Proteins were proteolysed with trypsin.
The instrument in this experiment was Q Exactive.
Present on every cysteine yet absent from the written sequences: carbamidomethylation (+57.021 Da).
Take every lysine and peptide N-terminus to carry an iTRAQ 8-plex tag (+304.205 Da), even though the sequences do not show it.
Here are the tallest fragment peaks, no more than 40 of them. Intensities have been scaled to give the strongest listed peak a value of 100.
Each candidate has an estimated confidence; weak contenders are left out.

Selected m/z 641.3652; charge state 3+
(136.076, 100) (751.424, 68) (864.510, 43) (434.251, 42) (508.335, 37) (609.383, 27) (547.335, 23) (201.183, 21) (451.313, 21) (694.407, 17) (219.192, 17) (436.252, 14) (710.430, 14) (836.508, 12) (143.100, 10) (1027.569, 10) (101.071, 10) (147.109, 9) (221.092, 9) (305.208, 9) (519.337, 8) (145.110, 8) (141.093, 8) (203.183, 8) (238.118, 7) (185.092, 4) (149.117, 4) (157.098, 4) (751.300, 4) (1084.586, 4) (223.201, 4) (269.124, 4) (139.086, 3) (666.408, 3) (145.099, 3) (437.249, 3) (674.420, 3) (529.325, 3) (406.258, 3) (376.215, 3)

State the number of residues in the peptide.
Residues: 12.

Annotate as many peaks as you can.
{"immonium Y": 136.076, "b_4": 751.424, "b_5": 864.510, "b_1": 434.251, "y_2": 508.335, "y_3": 609.383, "b_2": 547.335, "y_1": 451.313, "b_3": 694.407, "y_4": 710.430, "a_5": 836.508, "b_6": 1027.569, "immonium Q": 101.071, "int. YG": 221.092, "cleaved tag": 305.208, "a_2": 519.337, "b_7": 1084.586, "a_3": 666.408, "b_2-H2O": 529.325, "a_1": 406.258}

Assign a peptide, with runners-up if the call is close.
EIFGLYGQTTGK
Confidence: confident, 99%
Other contenders: none found

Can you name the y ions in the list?
y1, y2, y3 and y4.

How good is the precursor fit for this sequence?
From the calculated m/z, 641.3663, an error of -1.7 ppm follows.